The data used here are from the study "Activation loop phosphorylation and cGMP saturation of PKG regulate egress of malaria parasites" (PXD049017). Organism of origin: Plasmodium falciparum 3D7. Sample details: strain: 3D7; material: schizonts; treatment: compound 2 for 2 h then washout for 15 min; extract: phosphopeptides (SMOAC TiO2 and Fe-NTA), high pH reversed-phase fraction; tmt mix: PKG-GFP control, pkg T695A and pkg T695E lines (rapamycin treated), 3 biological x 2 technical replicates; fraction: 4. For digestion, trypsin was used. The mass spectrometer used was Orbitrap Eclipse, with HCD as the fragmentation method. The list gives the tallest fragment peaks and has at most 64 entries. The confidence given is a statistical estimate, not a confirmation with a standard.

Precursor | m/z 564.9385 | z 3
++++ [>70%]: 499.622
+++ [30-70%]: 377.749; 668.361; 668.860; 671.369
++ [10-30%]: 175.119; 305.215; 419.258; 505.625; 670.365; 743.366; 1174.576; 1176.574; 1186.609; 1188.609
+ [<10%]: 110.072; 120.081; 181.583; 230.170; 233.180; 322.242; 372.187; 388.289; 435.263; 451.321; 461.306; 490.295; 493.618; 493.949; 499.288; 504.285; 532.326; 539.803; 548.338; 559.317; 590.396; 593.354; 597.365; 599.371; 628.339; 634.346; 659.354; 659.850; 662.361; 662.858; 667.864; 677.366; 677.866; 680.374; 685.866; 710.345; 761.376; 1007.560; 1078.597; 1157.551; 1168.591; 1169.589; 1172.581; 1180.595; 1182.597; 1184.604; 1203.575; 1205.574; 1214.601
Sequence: [+304.2071]-NAS[+79.9663]S[+79.9663]DFK[+304.2071]R, probability 99%
Chemical formula: C54[13C]14H113N15[15N]4O26P2 | Theoretical neutral mass: 1691.7930 Da | Mass error: +0.4 ppm | Share of listed intensity explained: 18% | Backbone bonds with an ion: 5 of 7 | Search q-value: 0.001
Peak assignments: 175.119 y1, 377.749 y3^2+, 435.263 y4^2+, 419.258 b1, 490.295 b2, 590.396 y2-17, 1176.574 y7-98, 559.317 b3-98, 120.081 F immonium, 305.215 intact tag